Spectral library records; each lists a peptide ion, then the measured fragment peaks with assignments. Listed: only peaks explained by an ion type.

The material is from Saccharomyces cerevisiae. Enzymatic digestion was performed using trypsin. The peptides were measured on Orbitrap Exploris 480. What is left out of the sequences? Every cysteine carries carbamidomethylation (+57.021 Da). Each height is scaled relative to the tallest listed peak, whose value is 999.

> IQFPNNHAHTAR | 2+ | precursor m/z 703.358
120.081	40	imm(F)
175.119	92	y1
212.103	35	internal-PN
214.155	38	a2
225.124	157	b2-NH3
242.150	811	b2
246.156	57	y2
248.140	50	internal-QF-CO
276.135	30	internal-QF
326.147	47	internal-PNN
347.204	89	y3
389.220	75	b3
403.705	40	y7++
452.213	17	y8-NH3++
460.726	65	y8++
463.206	21	internal-PNNH
473.216	18	internal-FPNN
484.262	135	y4
500.245	60	y9-H2O++
500.739	141	y9-NH3++
509.253	725	y9++
555.299	198	y5
573.782	36	y10-H2O++
574.277	108	y10-NH3++
582.787	428	y10++
637.814	60	y11-H2O++
638.307	129	y11-NH3++
646.812	32	y11++
671.305	25	internal-PNNHAH
692.360	154	y6
694.349	21	precursor-H2O++
694.847	49	precursor-NH3++
789.380	29	y7-NH3
806.399	98	y7
851.413	20	b7
903.414	25	y8-NH3
920.443	129	y8
999.484	30	y9-H2O
1000.472	113	y9-NH3
1017.498	999	y9
1147.540	61	y10-NH3
1164.565	404	y10
1292.621	22	y11
ID confidence: very high

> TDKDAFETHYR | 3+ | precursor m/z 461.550
102.055	281	imm(E)
110.071	441	imm(H)
120.081	999	imm(F)
136.076	52	imm(Y)
159.077	170	internal-DA-CO
175.119	339	y1
187.071	88	internal-DA
189.087	209	a2
191.118	202	internal-AF-CO
217.082	132	b2
219.113	72	internal-AF
238.124	354	y3++
239.115	100	internal-TH
244.130	148	internal-DK
249.123	56	internal-FE-CO
277.118	76	internal-FE
279.643	45	y4-H2O++
288.648	240	y4++
301.128	45	internal-HY
315.167	46	internal-KDA
321.156	58	y2-NH3
334.140	58	internal-DAF
338.182	522	y2
344.164	98	y5-H2O++
359.155	55	internal-DKD
389.525	70	y9+++
417.699	52	y6-H2O++
426.704	194	y6++
427.867	52	y10+++
442.193	65	b4-H2O
458.215	75	y3-NH3
475.241	530	y3
513.230	62	b5-H2O
519.736	161	y8++
531.240	114	b5
558.276	57	y4-H2O
559.265	68	y4-NH3
575.273	45	y9-NH3++
576.289	769	y4
583.783	141	y9++
678.309	97	b6
687.322	182	y5-H2O
705.332	678	y5
852.401	326	y6
923.438	244	y7
1038.465	294	y8
ID confidence: very high

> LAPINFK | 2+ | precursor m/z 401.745
120.081	26	imm(F)
129.102	150	y1-H2O
130.086	41	y1-NH3
141.102	10	internal-AP-CO
147.113	134	y1
157.134	804	a2
169.097	15	internal-AP
183.149	309	internal-PI-CO
185.129	310	b2
211.144	147	internal-PI
228.135	40	internal-IN
234.124	92	internal-NF-CO
262.118	50	internal-NF
276.171	24	y2-H2O
294.182	156	y2
301.174	16	y5-NH3++
309.684	999	y5++
325.187	350	internal-PIN
375.202	19	internal-INF
391.198	125	y3-NH3
396.225	18	internal-APIN
408.224	460	y3
472.257	82	internal-PINF
504.277	29	y4-NH3
521.309	369	y4
601.336	25	y5-NH3
618.362	699	y5
689.401	121	y6
ID confidence: very high

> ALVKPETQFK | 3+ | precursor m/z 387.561
120.081	25	imm(F)
129.102	999	y1-H2O
130.086	16	y1-NH3
147.113	27	y1
157.134	445	a2
185.129	72	b2
185.164	48	internal-LV-CO
199.108	11	internal-PE-CO
213.161	13	internal-LV
227.104	29	internal-PE
228.171	63	internal-VK
230.113	19	internal-TQ
294.181	29	y2
310.141	10	internal-PET-H2O
328.151	21	internal-PET
375.195	117	y6++
404.229	11	y3-H2O
405.215	18	y3-NH3
422.240	21	y3
430.730	28	y7-NH3++
439.244	77	y7++
456.209	51	internal-PETQ
523.287	70	y4
545.318	11	y9++
603.281	36	internal-PETQF
634.322	11	y5-H2O
652.331	39	y5
731.370	39	y6-H2O
732.364	30	y6-NH3
749.384	586	y6
877.477	29	y7
ID confidence: very high